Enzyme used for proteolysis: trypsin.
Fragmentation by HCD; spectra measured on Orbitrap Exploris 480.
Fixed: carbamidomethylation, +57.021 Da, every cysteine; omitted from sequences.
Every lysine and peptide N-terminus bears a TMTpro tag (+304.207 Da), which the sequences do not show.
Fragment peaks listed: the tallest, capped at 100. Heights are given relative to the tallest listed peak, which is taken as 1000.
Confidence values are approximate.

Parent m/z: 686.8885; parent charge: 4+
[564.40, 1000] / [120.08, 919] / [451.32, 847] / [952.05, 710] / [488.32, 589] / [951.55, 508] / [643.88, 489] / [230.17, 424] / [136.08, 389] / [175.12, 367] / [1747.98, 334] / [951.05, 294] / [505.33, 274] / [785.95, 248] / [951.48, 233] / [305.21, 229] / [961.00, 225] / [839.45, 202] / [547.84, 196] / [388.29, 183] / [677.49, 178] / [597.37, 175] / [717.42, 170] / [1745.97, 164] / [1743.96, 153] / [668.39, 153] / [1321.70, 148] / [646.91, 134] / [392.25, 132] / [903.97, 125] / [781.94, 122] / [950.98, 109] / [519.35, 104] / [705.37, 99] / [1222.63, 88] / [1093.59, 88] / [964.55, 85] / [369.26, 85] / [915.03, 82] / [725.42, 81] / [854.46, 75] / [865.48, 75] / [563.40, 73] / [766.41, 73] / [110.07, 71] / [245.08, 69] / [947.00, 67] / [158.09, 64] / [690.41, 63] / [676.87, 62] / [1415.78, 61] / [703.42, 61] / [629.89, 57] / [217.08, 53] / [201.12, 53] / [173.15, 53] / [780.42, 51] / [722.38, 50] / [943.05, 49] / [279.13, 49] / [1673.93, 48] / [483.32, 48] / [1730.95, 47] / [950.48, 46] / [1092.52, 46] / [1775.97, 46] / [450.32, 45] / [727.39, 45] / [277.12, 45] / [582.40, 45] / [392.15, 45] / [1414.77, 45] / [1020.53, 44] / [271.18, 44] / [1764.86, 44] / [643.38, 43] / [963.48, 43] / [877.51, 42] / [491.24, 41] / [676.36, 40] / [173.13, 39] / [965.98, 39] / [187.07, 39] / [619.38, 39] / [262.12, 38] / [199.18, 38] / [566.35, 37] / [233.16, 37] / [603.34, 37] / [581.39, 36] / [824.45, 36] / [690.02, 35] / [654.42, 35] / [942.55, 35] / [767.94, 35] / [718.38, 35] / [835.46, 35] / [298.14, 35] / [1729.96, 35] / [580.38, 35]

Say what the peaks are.
  451.32 y1 +K
  564.40 y2 +L
  677.49 y3 +I
  392.25 b1 +S
  505.33 b2 +I
  668.39 b3 +Y
  725.42 b4 +G
  854.46 b5 +E
  643.88 b6²⁺ +K
  717.42 b7²⁺ +F
  781.94 b8²⁺ +E
  839.45 b9²⁺ +D
  903.97 b10²⁺ +E
  961.00 b11²⁺ +N
  392.15 internal FED
  619.38 internal GEK
  824.45 internal KFED
  120.08 imm. F
  136.08 imm. Y
  305.21 whole tag

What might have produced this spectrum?
SIYGEKFEDENFILK, 99%
Likely also present: KVEEVVYDLSIR, charge 3, m/z 686.74; its peaks: y1 175.12, y4 488.32, y5 603.34, y6 766.41, y7 865.48, y8 964.55, y9 1093.59, y10 1222.63, y11 1321.70